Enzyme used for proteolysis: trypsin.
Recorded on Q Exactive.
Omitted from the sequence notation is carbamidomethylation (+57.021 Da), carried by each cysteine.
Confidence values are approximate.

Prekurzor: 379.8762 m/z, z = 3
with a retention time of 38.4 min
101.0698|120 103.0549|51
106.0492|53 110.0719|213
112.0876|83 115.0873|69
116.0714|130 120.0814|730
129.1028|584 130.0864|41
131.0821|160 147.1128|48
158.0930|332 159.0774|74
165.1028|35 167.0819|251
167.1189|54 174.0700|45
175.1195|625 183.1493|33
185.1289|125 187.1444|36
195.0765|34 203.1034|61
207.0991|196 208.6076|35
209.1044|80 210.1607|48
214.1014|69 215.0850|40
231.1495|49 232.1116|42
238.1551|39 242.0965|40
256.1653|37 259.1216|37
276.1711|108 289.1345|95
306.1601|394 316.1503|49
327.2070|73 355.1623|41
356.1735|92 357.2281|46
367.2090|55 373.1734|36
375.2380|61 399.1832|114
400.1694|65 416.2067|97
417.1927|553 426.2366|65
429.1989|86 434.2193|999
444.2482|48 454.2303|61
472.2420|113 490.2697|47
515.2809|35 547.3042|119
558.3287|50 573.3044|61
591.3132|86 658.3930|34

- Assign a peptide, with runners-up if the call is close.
  #1 FKVDTLQMR [98%]

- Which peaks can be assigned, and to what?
  Q immonium (101.0698) | R-NH3 immonium (112.0876) | F immonium (120.0814) | y1-NH3 (158.0930) | y1 (175.1195) | b2 (276.1711) | y2-NH3 (289.1345) | y2 (306.1601) | internal VDT (316.1503) | b3-H2O (357.2281) | b3 (375.2380) | y3-H2O (416.2067) | y3-NH3 (417.1927) | y3 (434.2193) | internal KVDT (444.2482) | b4 (490.2697) | y4 (547.3042) | b5-H2O (573.3044) | b5 (591.3132)

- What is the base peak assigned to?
  The peak at m/z 434.2193 belongs to y3, i.e. the last 3 residues (QMR), charge 1+.